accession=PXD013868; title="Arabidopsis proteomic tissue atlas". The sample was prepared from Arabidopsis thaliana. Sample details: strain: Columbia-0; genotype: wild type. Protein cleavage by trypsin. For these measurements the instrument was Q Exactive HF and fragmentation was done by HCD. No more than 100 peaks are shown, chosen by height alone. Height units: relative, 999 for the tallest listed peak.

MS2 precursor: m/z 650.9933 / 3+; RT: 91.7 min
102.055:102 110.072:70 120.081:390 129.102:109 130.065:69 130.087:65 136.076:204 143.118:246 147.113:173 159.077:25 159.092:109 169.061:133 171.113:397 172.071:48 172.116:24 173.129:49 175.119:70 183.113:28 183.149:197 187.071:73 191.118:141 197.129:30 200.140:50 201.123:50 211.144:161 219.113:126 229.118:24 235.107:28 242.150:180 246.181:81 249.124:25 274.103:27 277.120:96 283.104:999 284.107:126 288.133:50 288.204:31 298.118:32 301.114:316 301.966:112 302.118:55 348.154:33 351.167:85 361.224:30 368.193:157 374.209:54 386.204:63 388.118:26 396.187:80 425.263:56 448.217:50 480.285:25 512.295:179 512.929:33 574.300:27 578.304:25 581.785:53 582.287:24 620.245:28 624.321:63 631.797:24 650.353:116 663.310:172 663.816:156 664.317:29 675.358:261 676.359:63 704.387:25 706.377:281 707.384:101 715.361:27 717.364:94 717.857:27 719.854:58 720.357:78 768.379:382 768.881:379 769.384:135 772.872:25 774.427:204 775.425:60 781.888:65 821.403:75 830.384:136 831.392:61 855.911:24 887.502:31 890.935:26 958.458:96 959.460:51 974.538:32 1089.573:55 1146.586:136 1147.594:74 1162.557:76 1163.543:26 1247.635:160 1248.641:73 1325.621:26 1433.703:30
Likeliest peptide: VAAFEWTGDSIVYSHLR
Match confidence: almost certain
Modifications: none
Molecular formula: C90H131N23O26
Mass error: -2.8 ppm
Share of listed intensity explained: 34%
Observed mass: 1949.958 Da
Assigned peaks: 175.119 y1; 288.204 y2; 425.263 y3; 512.295 y4; 675.358 y5; 774.427 y6; 887.502 y7; 974.538 y8; 1089.573 y9; 1146.586 y10; 1247.635 y11; 624.321 y11^2; 1433.703 y12; 717.364 y12^2; 781.888 y13^2; 890.935 y15^2; 171.113 b2; 242.150 b3; 772.872 y13-18^2; 143.118 a2; 274.103 int(TGD); 348.154 int(AFE); 102.055 immonium E; 110.072 immonium H; 120.081 immonium F; 136.076 immonium Y; 159.092 immonium W; 172.116 b2 13C; 676.359 y5 13C; 775.425 y6 13C; 1147.594 y10 13C; 1248.641 y11 13C